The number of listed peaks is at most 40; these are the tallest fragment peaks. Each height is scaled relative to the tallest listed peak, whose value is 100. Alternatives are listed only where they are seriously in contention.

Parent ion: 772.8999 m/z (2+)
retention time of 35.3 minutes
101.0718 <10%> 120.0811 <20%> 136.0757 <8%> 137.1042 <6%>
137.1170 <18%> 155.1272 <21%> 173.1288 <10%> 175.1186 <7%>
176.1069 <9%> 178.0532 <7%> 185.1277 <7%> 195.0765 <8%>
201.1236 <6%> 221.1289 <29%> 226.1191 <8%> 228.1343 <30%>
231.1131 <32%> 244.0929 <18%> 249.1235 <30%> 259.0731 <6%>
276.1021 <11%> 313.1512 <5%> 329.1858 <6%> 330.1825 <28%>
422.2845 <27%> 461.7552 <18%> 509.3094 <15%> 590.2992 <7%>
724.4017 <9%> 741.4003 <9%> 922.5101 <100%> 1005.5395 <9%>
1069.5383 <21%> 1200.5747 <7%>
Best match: FTVQM(ox)PTSQSPAVK(+8) (0.99)
Modified residues: oxidation on M5 and a heavy SILAC label on K14
Calculated monoisotopic mass: 1543.7796 Da
Source protein: Transcription initiation factor TFIID subunit 9 (TAF9, Q16594)
Neutral mass: 1543.785 Da
Fragment matches:
- y1, 155.1272
- y4, 422.2845
- y5, 509.3094
- y7, 724.4017
- y9, 922.5101
- y9++, 461.7552
- y10, 1069.5383
- b2, 249.1235
- y1-H2O, 137.1170
- y10-CH4SO, 1005.5395
- y11-H2O++, 590.2992
- b2-H2O, 231.1131
- b3-H2O, 330.1825
- a2, 221.1289
- internal-TV-CO, 173.1288
- internal-TV, 201.1236
- internal-VQ, 228.1343
- internal-QM(ox), 276.1021
- internal-QSP, 313.1512
- imm(Q), 101.0718
- imm(F), 120.0811

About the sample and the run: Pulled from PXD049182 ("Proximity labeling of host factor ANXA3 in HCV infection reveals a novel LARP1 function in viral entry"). Recorded for this sample: organism: Homo sapiens; hepatitis C virus; strain: Huh7.5; material: cell lysate streptavidin pull-down; extract: biotinylated proteins, streptavidin enrichment, in-gel trypsin digest. Peptides were generated by digestion with trypsin. MS2 spectra: HCD, acquired on Q Exactive.